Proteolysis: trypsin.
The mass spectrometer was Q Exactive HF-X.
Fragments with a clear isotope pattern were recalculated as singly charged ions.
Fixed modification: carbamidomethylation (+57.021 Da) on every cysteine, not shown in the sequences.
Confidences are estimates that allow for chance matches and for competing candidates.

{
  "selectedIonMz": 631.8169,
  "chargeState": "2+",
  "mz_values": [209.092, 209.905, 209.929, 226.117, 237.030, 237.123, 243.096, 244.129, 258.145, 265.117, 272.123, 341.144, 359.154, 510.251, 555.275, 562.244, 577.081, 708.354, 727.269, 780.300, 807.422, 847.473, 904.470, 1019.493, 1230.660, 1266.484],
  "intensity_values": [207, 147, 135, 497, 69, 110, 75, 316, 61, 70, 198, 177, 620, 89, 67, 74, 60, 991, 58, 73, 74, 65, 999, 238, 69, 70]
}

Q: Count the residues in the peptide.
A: It contains 11 residues.

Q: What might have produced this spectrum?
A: DKDPVPTSFEK (confident)

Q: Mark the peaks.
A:
226.117	b2-H2O
244.129	b2
258.145	y2-H2O
341.144	b3-H2O
359.154	b3
510.251	y4
555.275	b5
562.244	int PTSFE
708.354	y6
807.422	y7
904.470	y8
1019.493	y9